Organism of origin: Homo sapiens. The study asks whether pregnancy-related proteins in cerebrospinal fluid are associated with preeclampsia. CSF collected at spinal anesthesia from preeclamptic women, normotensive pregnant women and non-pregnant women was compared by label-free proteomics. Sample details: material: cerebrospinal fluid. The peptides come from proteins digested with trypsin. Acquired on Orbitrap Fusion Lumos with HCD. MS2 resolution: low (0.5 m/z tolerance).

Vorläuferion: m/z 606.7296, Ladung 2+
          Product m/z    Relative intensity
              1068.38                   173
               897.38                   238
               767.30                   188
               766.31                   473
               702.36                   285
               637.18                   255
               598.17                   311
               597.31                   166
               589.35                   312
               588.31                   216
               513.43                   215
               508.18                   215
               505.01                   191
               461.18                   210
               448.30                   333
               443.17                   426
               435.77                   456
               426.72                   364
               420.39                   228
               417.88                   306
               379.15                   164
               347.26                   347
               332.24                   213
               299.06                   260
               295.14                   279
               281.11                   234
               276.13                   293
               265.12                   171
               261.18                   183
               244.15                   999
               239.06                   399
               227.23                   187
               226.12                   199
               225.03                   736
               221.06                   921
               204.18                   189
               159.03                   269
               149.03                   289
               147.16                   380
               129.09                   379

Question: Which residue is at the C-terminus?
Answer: It is lysine (K).

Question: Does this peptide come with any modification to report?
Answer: None to report.

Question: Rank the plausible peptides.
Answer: GSGNMEEECEK (99%)

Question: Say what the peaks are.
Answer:
y1: 147.16
y2: 276.13
y3: 379.15
y4: 508.18
y5: 637.18
y6: 766.31
y7: 897.38
y9: 1068.38
y1-H2O: 129.09
b4-NH3: 299.06
p-H2O++: 598.17
y6 iso1: 767.30